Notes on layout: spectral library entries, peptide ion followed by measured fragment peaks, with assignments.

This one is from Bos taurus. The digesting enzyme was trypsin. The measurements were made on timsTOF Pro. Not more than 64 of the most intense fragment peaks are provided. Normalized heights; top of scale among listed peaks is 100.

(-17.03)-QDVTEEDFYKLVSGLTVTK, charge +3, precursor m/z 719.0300
326.141 10 b3
347.224 3 y3
371.197 4
409.171 19 b4-H2O
426.167 3 int DFY
427.182 14 b4
475.161 3
509.617 4
538.209 8 b5-H2O
555.227 8
567.594 5
604.860 5 y11(2+)
604.967 4
610.656 10 y16(3+)
613.301 4
618.383 18 y6
655.337 5
667.289 5 b11-H2O(2+)
678.396 12 y12(2+)
684.305 4
685.266 4 b6
686.717 3
689.355 7
699.349 5
705.414 82 y7
732.159 4
757.155 4
769.857 4
779.960 4
780.199 7
783.398 5
790.921 8
800.302 4 b7
804.484 17 y8
840.920 4
854.471 5
875.396 4
892.401 19
897.482 4
913.397 5
916.451 4
917.560 10 y9
947.355 6 b8
995.501 4
1008.023 4
1045.668 17 y10
1110.431 15 b9
1238.521 25 b10
1351.600 14 b11
1436.767 40
1450.683 12 b12
1470.824 42 y13
1581.840 21 y14-H2O
1599.856 60 y14
1711.903 6 y15-NH3
1728.906 70 y15
1788.969 3
1811.936 28 y16-H2O
1829.958 100 y16
1929.028 7 y17
1941.949 4
2044.086 6 y18
2136.019 6
2137.088 18
ID confidence: confident, 99%

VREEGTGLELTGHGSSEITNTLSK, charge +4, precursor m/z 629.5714
347.234 9 y3
357.208 8
398.723 7
412.718 8 b8-H2O(2+)
448.277 11 y4
514.258 8 b4
562.319 18 y5
612.294 9
637.827 7
643.328 9
663.368 54 y6
663.384 11
665.830 8 y13(2+)
666.337 8 y13(2+)+i
672.327 17 b6
729.350 100 b7
762.374 11 b15(2+)
773.420 11
776.432 6
776.447 7 y7
796.890 7 b16-H2O(2+)
814.446 13 a8
842.432 27 b8
898.390 8
905.494 7 y8
926.956 8 b18(2+)
953.468 8 b9-H2O
971.479 22 b9
1136.571 7 y11
1139.609 9
1152.590 7
1215.593 7
1296.610 8
1413.704 9 y14-H2O
1431.708 58 y14
1505.746 6 b15-H2O
1515.848 12
1525.735 7
1526.781 9 y15-H2O
1526.789 18
1544.794 80 y15
1591.766 9
1610.786 13 b16
1611.761 9
1626.873 7
1637.814 20
1655.825 36 y16-H2O
1658.802 7
1673.832 100 y16
1676.842 8
1721.811 19 b17-H2O
1739.815 86 b17
1742.822 7
1786.927 17 y17
1824.915 17
1843.911 8 y18
1884.889 12
1886.932 20
1888.995 6
1953.963 15 b19
2252.011 7
2396.124 8
2496.250 16
2516.078 10
ID confidence: confident, 99%

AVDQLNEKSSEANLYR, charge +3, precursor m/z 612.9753
318.682 1 y5(2+)
332.136 1
338.186 3 y2
343.156 1
471.229 1
483.247 2
484.244 1 b9-H2O(2+)
527.286 2 b5
527.308 1
534.275 2 y9(2+)
539.252 1
565.314 5 y4
570.824 2
570.909 2
576.291 1
581.269 1
583.295 1
583.769 1
584.263 1
589.300 7 y15(3+)
589.969 2
592.614 2
599.267 2
599.291 3
606.971 4 p-H2O(3+)
615.975 1
636.344 5 y5
661.312 1
695.313 1
727.626 1
770.379 3 b7
770.420 8
777.681 2
834.383 1
852.432 1 y7
853.424 1
883.437 2 y15(2+)
883.940 3 y15(2+)+i
888.300 1
889.439 1
900.523 5
932.464 2
939.434 2
939.457 6 y8
940.446 2
1117.557 28
1129.573 1
1188.580 2
1206.598 1
1207.543 3
1208.499 2
1272.613 2 b12
1310.634 16 y11
1406.677 2 y12-NH3
1423.714 18 y12
1433.704 1
1500.697 2
1533.755 9 y13-H2O
1551.777 16 y13
1632.774 2
1648.778 11 y14-H2O
1666.804 100 y14
1819.884 4
1836.906 18 p
ID confidence: confident, 99%

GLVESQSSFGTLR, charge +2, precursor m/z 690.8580
214.105 2
227.173 2
279.561 3
292.125 3
389.129 5
389.254 6 y3
399.227 8 b4
413.724 2
446.272 6 y4
458.256 3
480.741 4
486.259 3 b5
490.743 2
502.230 2
518.174 6
572.301 2
590.757 3
593.345 11 y5
594.297 4
596.803 7 y11-H2O(2+)
597.289 6 b6-NH3
612.819 5
614.318 4 b6
617.269 3
637.818 3
638.337 6
646.796 3
647.836 3
668.862 3
680.369 14 y6
681.852 12 p-H2O(2+)
683.331 6 b7-H2O
685.682 4
701.338 3 b7
703.336 3
767.405 27 y7
768.392 5
813.769 3
817.116 2
823.398 3
847.386 3
862.463 4
863.456 4
895.461 10 y8
915.966 3
924.463 5
925.994 4
982.494 26 y9
995.502 6
1019.495 6
1064.512 4
1111.537 25 y10
1176.635 10
1178.501 4
1204.547 3
1210.590 4
1210.608 24 y11
1316.643 7
1329.645 3
1344.679 8
1362.622 8
1362.694 23
1380.628 100
1381.717 24
ID confidence: confident, 99%

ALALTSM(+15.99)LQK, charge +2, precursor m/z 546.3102
240.135 3
256.169 10 b3
258.148 3 y2-NH3
298.221 3
341.255 3 a4
350.156 3
361.225 4
369.256 9 b4
413.746 4
419.227 4
437.726 4
444.742 4
445.242 6 y8-H2O(2+)
454.251 3 y8(2+)
458.176 4
470.298 4 b5
479.289 5
501.776 6
501.790 6 y9-H2O(2+)
508.751 5
509.246 4
510.787 3 y9(2+)
513.795 3
515.281 5
528.797 5
535.294 4 y4
536.776 3
538.285 6
561.299 5
566.251 3
571.334 4
576.284 3
577.263 4
579.638 3
585.308 4
599.319 3
604.317 5 y5-H2O
615.309 4
622.298 4
622.322 29 y5
630.366 3
633.326 6
678.392 4
686.335 4
723.369 100 y6
724.348 4
734.366 5
772.447 5
777.461 3
798.444 6
814.404 3
815.460 5
815.482 4
819.389 3
830.493 5
836.460 54 y7
840.435 3
843.497 17 y8-CH4SO
866.443 5
889.464 8 y8-H2O
907.493 58 y8
908.480 16
979.527 3
1029.568 10
ID confidence: confident, 99%